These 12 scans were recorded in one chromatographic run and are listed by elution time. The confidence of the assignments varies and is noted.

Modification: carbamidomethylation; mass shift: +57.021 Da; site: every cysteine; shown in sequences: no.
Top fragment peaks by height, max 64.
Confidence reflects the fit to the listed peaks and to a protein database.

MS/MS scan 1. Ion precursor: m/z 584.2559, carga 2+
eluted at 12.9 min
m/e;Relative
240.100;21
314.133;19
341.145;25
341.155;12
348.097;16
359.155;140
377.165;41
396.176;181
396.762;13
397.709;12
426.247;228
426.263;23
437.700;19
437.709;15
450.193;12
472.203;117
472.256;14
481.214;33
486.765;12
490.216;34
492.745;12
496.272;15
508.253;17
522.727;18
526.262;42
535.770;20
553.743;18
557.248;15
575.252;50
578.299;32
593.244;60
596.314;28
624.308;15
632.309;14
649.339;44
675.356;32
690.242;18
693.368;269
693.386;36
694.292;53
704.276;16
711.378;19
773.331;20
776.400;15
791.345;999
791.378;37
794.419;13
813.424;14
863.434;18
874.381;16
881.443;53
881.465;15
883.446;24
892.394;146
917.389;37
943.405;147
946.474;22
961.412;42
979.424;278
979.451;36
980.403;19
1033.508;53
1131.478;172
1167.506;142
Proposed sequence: STSTPTS(+79.97)PGPR (0.98)
Ion assignments: y7 (791.345), y9 (979.424), y7-H3PO4 (693.368), y4 (426.247), y7++ (396.176), y8 (892.394), parent (1167.506), b4-H2O (359.155), y5 (593.244), y9-H3PO4 (881.443), y6 (694.292), parent-H2O++ (575.252), y9-H2O (961.412), b4 (377.165), y9++ (490.216), y9-H2O++ (481.214), y6-H3PO4 (596.314), y7-H2O (773.331), y8-H2O++ (437.700), y8-H2O (874.381), y8-H3PO4 (794.419), y8-H3PO4++ (397.709)

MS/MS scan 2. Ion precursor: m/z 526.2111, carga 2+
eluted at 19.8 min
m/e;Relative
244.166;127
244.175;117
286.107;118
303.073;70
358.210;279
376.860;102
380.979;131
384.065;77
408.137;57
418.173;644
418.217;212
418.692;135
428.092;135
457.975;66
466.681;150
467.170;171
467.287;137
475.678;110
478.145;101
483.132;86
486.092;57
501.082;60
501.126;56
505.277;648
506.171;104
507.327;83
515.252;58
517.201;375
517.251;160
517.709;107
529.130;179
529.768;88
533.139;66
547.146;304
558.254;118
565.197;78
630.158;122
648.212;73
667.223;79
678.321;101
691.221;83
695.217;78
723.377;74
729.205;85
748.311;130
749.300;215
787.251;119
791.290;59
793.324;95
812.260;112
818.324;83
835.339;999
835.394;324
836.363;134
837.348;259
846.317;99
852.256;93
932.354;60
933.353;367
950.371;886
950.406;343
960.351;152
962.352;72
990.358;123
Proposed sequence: TDSY(+79.97)FNPK (0.99)
Ion assignments: y6 (835.339), y7 (950.371), y4 (505.277), y6++ (418.173), parent-H2O++ (517.201), y7-NH3 (933.353), b4 (547.146), y3 (358.210), b4-H2O (529.130), y7-NH3++ (467.170), y7-H2O++ (466.681), y5 (748.311), y2 (244.166), b3-H2O (286.107), y7++ (475.678), y6-NH3 (818.324), y7-H2O (932.354)

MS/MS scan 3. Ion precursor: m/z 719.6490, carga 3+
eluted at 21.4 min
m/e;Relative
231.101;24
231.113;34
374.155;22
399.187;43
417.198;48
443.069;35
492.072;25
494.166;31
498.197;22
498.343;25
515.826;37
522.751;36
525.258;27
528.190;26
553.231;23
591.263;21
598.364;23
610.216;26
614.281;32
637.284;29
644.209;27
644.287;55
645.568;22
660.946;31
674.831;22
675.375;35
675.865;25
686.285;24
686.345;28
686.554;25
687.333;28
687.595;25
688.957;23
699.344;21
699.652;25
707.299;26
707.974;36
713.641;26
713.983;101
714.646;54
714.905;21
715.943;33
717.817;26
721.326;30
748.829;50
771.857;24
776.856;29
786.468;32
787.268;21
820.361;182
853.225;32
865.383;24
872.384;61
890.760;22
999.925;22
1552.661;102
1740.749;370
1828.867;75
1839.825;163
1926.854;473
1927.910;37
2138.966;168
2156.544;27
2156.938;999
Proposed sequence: TESVTSGPMSPEGSPSKS(+79.97)PSK (0.70) or TESVTSGPMSPEGSPSKSPS(+79.97)K (0.15) or anything else (0.15)
Ion assignments for the first candidate: parent (2156.938), y19 (1926.854), y17 (1740.749), y16++ (820.361), y18 (1839.825), y15 (1552.661), parent-NH3+++ (713.983), y19-H3PO4 (1828.867), b9-H2O (872.384), b7-H2O (644.287), b4 (417.198), b4-H2O (399.187), parent-H2O+++ (713.641), b2 (231.101), y4 (498.197), y14-H3PO4++ (699.344)

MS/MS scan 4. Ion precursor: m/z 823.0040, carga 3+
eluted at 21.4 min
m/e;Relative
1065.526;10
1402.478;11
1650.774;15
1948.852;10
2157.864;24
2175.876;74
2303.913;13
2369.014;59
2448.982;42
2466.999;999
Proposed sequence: YQEDS(+79.97)DPERSDYEEQQLQK (0.30) or YQEDSDPERS(+79.97)DYEEQQLQK (0.20) or Y(+79.97)QEDSDPERSDYEEQQLQK (0.05) or anything else (0.45)
Ion assignments for the first candidate: parent (2466.999), y17 (2175.876), y17-H2O (2157.864), y18 (2303.913), b11 (1402.478), y8 (1065.526), y16-H3PO4 (1948.852)

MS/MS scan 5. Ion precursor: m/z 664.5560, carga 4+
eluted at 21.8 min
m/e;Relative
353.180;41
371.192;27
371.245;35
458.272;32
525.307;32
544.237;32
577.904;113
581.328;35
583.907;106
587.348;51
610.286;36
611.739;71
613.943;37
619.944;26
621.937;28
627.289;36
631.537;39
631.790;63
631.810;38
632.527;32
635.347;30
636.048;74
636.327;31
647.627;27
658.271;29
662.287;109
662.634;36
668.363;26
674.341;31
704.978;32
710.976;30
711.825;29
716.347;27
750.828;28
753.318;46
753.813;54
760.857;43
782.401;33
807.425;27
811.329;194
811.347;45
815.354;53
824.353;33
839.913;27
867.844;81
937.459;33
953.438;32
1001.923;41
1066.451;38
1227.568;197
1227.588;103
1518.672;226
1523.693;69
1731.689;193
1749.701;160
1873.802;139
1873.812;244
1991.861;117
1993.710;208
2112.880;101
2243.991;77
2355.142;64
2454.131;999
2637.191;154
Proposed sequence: GGSPIIQEPEEPSEHREESS(+79.97)PRK (0.65) or GGSPIIQEPEEPSEHREES(+79.97)SPRK (0.15) or GGSPIIQEPEEPS(+79.97)EHREESSPRK (0.10)
Ion assignments for the first candidate: y20 (2454.131), y15 (1873.812), y12 (1518.672), y20++ (1227.568), y17-H2O (2112.880), y18 (2243.991), y21++++ (636.048), y13-H2O++ (815.354), internal-IQE-H2O (353.180), y16++ (1001.923), internal-PIIQE (581.328), y13++ (824.353), b8 (782.401), b6 (525.307), b7-NH3 (636.327), b7-H2O (635.347), y17+++ (710.976), y12-H2O++ (750.828), internal-IQE (371.192)

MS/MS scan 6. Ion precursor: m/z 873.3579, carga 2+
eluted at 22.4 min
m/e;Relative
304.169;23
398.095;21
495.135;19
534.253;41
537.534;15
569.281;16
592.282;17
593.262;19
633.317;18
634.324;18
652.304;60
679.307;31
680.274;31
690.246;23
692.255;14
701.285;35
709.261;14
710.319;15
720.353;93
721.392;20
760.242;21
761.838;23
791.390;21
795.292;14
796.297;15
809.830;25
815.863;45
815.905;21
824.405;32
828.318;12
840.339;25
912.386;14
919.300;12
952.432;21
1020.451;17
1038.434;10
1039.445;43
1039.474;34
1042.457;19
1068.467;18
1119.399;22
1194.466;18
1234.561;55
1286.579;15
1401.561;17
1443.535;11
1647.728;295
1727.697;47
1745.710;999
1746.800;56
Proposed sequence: AGTDS(+79.97)PVSCASVTEER (0.99)
Ion assignments: y6 (720.353), y12-H3PO4++ (652.304), y11 (1234.561), y4 (534.253), y12++ (701.285), b7-H2O (690.246), y7 (791.390), b12-H2O (1194.466), y5 (633.317), y12 (1401.561), y9-H2O (1020.451), b8 (795.292), y9 (1038.434)

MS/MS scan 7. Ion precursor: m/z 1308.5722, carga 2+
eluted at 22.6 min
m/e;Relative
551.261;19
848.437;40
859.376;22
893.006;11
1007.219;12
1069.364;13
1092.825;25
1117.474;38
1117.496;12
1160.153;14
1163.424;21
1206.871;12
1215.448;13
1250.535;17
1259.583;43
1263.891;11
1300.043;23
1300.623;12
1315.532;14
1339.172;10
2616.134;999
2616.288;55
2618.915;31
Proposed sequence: DTSATSQSVNGS(+79.97)PQAEQPSLESTSK (0.30) or DTSATSQS(+79.97)VNGSPQAEQPSLESTSK (0.10) or DTSATS(+79.97)QSVNGSPQAEQPSLESTSK (0.05) or DTS(+79.97)ATSQSVNGSPQAEQPSLESTSK (0.05) or anything else (0.50)
Ion assignments for the first candidate: parent (2616.134), parent-H3PO4++ (1259.583), y8 (848.437), b12-H3PO4 (1117.474), parent-NH3++ (1300.043), b9-H2O (859.376), y5 (551.261), b12 (1215.448)

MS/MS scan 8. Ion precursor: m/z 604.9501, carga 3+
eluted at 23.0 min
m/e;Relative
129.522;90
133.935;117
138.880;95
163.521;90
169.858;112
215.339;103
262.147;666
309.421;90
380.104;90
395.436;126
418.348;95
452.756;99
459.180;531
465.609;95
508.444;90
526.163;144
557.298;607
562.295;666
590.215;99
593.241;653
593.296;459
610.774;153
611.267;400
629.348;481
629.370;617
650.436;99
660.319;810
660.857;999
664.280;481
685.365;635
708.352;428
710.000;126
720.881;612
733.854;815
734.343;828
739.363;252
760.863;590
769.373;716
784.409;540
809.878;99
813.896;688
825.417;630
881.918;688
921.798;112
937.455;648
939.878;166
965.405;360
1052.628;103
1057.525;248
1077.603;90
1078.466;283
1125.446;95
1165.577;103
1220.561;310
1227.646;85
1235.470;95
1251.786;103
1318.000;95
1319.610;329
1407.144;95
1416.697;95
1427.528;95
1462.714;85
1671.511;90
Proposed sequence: TSSAFVGKT(+79.97)PEASPEPK (0.65) or TSSAFVGKTPEAS(+79.97)PEPK (0.25)
Ion assignments for the first candidate: y13++ (733.854), y12++ (660.319), y14++ (769.373), y5 (557.298), y14-NH3++ (760.863), b6 (593.296), internal-PEASPE (611.267), y11 (1220.561), y7-H2O (739.363)

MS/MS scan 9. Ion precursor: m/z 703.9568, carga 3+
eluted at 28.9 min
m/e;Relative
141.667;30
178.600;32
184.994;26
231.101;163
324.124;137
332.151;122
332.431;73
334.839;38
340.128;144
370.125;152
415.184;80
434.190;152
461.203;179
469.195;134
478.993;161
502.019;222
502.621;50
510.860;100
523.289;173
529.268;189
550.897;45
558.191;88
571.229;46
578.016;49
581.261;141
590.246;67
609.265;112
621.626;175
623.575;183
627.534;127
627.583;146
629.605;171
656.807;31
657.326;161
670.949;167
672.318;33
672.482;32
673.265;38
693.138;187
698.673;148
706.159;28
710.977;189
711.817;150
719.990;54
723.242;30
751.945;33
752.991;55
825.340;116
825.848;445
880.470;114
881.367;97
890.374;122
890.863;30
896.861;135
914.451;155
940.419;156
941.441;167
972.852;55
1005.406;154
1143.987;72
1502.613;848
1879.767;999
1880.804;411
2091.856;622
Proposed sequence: TETEFPDEDEETRLY(+79.97)R (0.90)
Ion assignments: y14 (1879.767), y11 (1502.613), b2 (231.101), y8++ (581.261), b3 (332.151), y12++ (825.340), y13-NH3++ (881.367), b5-H2O (590.246)

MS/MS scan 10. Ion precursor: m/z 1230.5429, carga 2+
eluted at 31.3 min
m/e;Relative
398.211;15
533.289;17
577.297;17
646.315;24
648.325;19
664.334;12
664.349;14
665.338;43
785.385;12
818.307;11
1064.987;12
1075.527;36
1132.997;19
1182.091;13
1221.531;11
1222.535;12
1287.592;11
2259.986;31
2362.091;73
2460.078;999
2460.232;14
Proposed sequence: SLFTSQPS(+79.97)GEAEAPQTTDSPTTK (0.50) or anything else (0.50)
Ion assignments: y10 (1075.527), y21 (2259.986), b6-H2O (646.315), y6 (648.325), y5 (533.289), b6 (664.334), parent-H2O++ (1221.531), b13-H3PO4 (1287.592)

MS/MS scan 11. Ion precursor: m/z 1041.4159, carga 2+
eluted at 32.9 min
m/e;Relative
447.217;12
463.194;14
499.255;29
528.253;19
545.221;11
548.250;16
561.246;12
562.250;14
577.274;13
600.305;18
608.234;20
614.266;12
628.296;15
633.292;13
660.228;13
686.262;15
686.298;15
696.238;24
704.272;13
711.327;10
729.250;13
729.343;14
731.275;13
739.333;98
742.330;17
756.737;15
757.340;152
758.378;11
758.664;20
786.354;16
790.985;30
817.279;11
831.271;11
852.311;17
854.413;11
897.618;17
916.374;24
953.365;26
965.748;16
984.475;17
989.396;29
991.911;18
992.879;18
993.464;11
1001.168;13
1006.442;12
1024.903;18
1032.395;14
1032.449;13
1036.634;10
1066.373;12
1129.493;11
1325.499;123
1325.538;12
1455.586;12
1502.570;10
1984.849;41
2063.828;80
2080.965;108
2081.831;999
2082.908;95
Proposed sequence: YSYLTEPGMSPQS(+79.97)PCER (0.90)
Ion assignments: parent (2081.831), b6 (757.340), y11 (1325.499), b6-H2O (739.333), y7 (953.365), y15++ (916.374), a5 (600.305), b5 (628.296), a6 (729.343), y11-H3PO4++ (614.266), y4 (561.246), b10 (1129.493)

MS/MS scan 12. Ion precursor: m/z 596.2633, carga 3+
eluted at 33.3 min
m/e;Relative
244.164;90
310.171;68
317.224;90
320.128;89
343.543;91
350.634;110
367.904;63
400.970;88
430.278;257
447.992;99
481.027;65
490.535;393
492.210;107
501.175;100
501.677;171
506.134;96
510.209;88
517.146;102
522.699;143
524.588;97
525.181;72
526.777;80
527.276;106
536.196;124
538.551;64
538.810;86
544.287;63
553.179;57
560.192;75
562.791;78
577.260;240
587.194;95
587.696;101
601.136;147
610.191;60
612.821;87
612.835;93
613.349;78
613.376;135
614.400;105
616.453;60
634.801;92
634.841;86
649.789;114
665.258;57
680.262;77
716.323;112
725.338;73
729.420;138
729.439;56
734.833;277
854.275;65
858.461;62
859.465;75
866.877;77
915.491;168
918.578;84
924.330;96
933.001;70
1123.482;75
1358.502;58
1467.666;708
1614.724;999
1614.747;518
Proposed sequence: GDFY(+79.97)TAHGEDALLAAR (0.98)
Ion assignments: y14 (1614.724), y13 (1467.666), y4 (430.278), y15+++ (577.260), y9 (915.491), y7 (729.420), y6 (614.400), b10++ iso1 (587.696), internal-DFY(+79.97) (506.134), b10++ (587.194), b3 (320.128), y12++ (612.821), y10++ (526.777), y13-H2O++ (725.338), y8 (858.461), internal-Y(+79.97)TAH (553.179)

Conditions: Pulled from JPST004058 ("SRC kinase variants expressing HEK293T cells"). The biological source of the sample is Homo sapiens. The sample: strain: HEK293T; material: cell lysate; extract: TiO2 phosphopeptide enrichment. Enzyme used for proteolysis: trypsin.